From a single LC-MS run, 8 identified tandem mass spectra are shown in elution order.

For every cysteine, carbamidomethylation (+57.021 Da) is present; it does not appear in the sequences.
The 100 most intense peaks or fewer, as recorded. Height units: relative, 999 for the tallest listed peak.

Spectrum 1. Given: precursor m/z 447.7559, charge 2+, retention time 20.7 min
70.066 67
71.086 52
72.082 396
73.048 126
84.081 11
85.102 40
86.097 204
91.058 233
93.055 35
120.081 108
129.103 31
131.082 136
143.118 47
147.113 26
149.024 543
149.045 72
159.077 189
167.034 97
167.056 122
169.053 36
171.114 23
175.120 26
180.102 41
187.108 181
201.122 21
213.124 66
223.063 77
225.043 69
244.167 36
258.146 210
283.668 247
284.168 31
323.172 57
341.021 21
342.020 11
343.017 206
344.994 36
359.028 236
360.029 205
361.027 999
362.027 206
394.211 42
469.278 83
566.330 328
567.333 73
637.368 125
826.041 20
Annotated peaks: y1 +K (147.113); y2 +P (244.167); y5 +PGA (469.278); y6 +P (566.330); y6(2+) (283.668); y7 +A (637.368); b2 +SA (159.077); b3 +V (258.146); y1-H2O (129.103); a2 (131.082); internal APPG (323.172); imm P (70.066); imm V (72.082); imm K-NH3 (84.081); y6(2+)+i (284.168); y6+i (567.333)
Sequence: SAVAPPGAPK
Probability correct: 99%
Precursor error: +0.2 ppm; Matched intensity: 33%; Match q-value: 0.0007

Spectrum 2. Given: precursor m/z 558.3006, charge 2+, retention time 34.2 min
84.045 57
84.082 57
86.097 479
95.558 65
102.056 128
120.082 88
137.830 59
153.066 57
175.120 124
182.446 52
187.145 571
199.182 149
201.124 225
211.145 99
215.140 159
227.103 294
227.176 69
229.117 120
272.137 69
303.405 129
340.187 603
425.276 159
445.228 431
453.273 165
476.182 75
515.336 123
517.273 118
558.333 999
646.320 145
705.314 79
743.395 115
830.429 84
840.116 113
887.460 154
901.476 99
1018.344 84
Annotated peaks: y6 (743.395); y7 +S (830.429); y8 +A (901.476); b2 +TL (215.140); a2 (187.145); imm E-H2O (84.045); imm K-NH3 (84.082); imm L/I (86.097); imm E (102.056)
Sequence: TLASPEQLEK
Probability correct: 90%
Precursor error: -0.3 ppm; Matched intensity: 27%; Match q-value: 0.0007

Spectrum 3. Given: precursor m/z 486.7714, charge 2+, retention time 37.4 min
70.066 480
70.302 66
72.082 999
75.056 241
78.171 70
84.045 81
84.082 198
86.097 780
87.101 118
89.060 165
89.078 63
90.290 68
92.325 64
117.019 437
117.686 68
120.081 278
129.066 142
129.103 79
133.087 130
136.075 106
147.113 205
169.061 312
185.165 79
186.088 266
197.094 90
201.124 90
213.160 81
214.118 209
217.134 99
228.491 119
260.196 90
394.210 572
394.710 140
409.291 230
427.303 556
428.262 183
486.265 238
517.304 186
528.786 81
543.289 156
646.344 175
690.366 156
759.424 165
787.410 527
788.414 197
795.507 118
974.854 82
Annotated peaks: y1 +K (147.113); y2 +L (260.196); y4 +EQ (517.304); y5 +E (646.344); y6 +L (759.424); b2 +VN (214.118); y1-H2O (129.103); b2-NH3 (197.094); imm V (72.082); imm E-H2O (84.045); imm K-NH3 (84.082); imm L/I (86.097); imm L/I+i (87.101)
Sequence: VNLEEQLK
Probability correct: 98%
Precursor error: -0.5 ppm; Matched intensity: 34%; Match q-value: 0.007

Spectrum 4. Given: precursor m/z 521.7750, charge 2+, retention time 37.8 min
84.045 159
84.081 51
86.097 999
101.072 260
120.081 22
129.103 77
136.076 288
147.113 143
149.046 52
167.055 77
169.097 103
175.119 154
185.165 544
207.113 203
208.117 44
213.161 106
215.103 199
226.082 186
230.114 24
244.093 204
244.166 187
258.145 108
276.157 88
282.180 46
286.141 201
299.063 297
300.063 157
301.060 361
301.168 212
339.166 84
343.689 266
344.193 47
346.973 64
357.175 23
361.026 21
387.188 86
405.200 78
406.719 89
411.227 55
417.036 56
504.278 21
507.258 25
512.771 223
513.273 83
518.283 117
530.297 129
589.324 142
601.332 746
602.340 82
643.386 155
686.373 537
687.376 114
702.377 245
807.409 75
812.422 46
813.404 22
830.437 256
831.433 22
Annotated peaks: y1 +K (147.113); y2 +E (276.157); y3 +E (405.200); y4 +L (518.283); y5 +A (589.324); y6 +P (686.373); y6(2+) (343.689); b2 +QD (244.093); b3 +L (357.175); y1-H2O (129.103); y2-H2O (258.145); y3-H2O (387.188); b2-H2O (226.082); b3-H2O (339.166); b5-H2O (507.258); a1 (101.072); parent-H2O(2+) (512.771); internal PA (169.097); internal LPA (282.180); internal PALE (411.227); imm E-H2O (84.045); imm K-NH3 (84.081); imm L/I (86.097); y6(2+)+i (344.193); parent-H2O(2+)+i (513.273); y6+i (687.376)
Sequence: QDLPALEEK
Probability correct: 90%
Precursor error: +1.2 ppm; Matched intensity: 45%

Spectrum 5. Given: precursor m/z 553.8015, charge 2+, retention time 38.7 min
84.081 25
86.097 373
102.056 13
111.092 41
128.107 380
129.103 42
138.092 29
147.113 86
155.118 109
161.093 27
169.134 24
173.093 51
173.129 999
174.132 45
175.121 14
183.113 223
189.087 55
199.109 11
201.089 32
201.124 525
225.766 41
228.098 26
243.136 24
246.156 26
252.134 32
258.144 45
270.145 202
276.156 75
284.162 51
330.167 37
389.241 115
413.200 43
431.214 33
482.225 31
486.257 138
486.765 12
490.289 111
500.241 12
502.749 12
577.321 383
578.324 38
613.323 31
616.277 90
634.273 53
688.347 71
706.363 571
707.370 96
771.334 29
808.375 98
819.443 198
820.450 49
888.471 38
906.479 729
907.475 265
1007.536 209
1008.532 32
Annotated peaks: y1 +K (147.113); y2 +E (276.156); y3 +L (389.241); y4 +T (490.289); y5 +S (577.321); y6 +E (706.363); y7 +L (819.443); y8 +S (906.479); y9 +T (1007.536); b2 +VT (201.124); y1-H2O (129.103); y2-H2O (258.144); y6-H2O (688.347); y8-H2O (888.471); b2-H2O (183.113); b3-H2O (270.145); a2 (173.129); internal TS-CO (161.093); internal TS (189.087); internal LE (243.136); internal SLE (330.167); internal TSLE (431.214); imm K-NH3 (84.081); imm L/I (86.097); imm E (102.056); a2+i (174.132); y5+i (578.324); y6+i (707.370); y7+i (820.450); y8+i (907.475); y9+i (1008.532)
Sequence: VTSLESTLEK
Probability correct: 99%
Precursor error: +1.6 ppm; Matched intensity: 80%; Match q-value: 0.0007

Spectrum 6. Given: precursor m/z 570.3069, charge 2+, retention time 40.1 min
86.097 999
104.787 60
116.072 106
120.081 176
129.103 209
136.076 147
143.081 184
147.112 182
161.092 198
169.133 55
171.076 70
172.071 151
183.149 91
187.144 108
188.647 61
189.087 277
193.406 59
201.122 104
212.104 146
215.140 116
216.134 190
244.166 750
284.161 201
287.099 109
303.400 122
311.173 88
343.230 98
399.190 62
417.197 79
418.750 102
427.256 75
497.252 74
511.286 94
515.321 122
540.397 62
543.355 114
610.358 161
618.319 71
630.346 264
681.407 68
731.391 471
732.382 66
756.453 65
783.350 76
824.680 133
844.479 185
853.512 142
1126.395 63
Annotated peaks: y1 +K (147.112); y2 +P (244.166); y3 +V (343.230); y5 +SL (543.355); y7 +NV (756.453); y8 +P (853.512); y8(2+) (427.256); b2 +GN (172.071); b3 +D (287.099); y1-H2O (129.103); y8-NH3(2+) (418.750); internal PNV (311.173); internal PNVSL (511.286); internal PNVSLV (610.358); imm L/I (86.097)
Sequence: GNDPNVSLVPK
Probability correct: 99%
Precursor error: +0.9 ppm; Matched intensity: 44%; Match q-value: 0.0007

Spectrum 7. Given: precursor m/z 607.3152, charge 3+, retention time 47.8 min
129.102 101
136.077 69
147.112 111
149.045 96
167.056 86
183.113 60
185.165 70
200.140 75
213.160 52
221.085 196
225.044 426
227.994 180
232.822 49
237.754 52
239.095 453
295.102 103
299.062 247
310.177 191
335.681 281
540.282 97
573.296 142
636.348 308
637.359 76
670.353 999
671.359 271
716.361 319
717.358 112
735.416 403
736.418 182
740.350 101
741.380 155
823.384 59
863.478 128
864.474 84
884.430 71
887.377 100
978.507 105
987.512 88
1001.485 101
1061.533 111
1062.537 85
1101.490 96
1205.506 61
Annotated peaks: y5 (573.296); y6 +P (670.353); y6(2+) (335.681); y7 +A (741.380); b6 (636.348); b7 +V (735.416); b8 +Q (863.478); b9 +D (978.507); b10(2+) +T (540.282); b10-H2O (1061.533); internal LV-CO (185.165); internal LV (213.160); y6+i (671.359); b7+i (736.418); b8+i (864.474); b10-H2O+i (1062.537)
Sequence: (-17.03)-QRPASLVQDTAPAETPR
Probability correct: 90%
Precursor error: +0.7 ppm; Matched intensity: 49%; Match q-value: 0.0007

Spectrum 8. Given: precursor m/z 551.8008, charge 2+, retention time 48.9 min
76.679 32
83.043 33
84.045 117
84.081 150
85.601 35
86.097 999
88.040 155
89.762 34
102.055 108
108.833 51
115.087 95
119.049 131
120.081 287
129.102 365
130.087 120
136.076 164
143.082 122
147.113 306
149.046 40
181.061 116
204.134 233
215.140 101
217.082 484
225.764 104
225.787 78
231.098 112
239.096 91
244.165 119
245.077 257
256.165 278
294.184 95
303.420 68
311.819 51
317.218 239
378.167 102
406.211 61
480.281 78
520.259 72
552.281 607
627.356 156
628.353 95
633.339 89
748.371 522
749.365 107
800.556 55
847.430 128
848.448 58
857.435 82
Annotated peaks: y1 +K (147.113); y3 +CV (406.211); y4 +N (520.259); y5 +I (633.339); y6 +D (748.371); y7 +V (847.430); b2 +AA (143.082); b3 +L (256.165); b8 (857.435); y1-H2O (129.102); y1-NH3 (130.087); a2 (115.087); imm K-NH3 (84.081); imm L/I (86.097); imm D (88.040)
Sequence: AALVDINCVK
Probability correct: 99%
Precursor error: +1.6 ppm; Matched intensity: 44%; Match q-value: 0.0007

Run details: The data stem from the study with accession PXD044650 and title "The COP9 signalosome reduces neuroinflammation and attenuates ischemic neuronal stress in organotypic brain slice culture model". The sample was taken from Mus musculus. Conditions of this sample: strain: BV2; material: BV2 microglial cells lysate; time: 6 h. Enzyme: trypsin. Acquisition instrument: Q Exactive HF.